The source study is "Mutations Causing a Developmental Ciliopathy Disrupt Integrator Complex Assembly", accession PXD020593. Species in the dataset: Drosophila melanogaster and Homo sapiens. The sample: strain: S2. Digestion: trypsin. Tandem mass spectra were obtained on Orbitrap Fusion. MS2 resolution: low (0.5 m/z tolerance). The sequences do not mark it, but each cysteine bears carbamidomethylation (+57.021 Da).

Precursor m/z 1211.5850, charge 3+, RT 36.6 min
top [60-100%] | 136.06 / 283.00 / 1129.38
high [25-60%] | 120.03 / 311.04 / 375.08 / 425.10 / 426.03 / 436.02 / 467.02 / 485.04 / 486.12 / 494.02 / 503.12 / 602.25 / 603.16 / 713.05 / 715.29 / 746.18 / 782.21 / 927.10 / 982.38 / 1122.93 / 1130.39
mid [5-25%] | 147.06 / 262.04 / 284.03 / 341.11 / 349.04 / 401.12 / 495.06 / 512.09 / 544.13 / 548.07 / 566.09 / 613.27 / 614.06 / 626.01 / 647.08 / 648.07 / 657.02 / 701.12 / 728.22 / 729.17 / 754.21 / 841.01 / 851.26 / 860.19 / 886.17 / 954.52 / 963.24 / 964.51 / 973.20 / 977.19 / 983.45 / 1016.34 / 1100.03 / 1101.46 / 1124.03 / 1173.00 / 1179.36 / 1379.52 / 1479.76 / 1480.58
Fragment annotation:
mz,ion
147.06,y1 +K
262.04,y2 +D
375.08,y3 +L
503.12,y4 +Q
602.25,y5 +V
715.29,y6 +I
1016.34,y17²⁺
1122.93,y19²⁺ +NV
1179.36,y20²⁺ +L
1479.76,y26²⁺
311.04,b2 +YF
425.10,b3 +N
512.09,b4 +S
746.18,b6 +YA
494.02,b4-H2O
728.22,b6-H2O
860.19,b7-NH3
973.20,b8-NH3
283.00,a2
963.24,y25³⁺ or y8
120.03,immonium F
136.06,immonium Y
603.16,y5 iso1
Peptide candidates:
#1 YFNSYAMLASQLNVMQHNGELEEFTIVQLDK, 99%
Formula: C162H246N40O51S2
Calculated monoisotopic mass: 3631.7327 Da
Error: +0.1 ppm
Explained intensity: 44%
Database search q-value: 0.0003
From protein: Replication protein A 70 kDa DNA-binding subunit (RPA1, Q24492)
Organism: Drosophila melanogaster
Precursor neutral mass: 3631.733 Da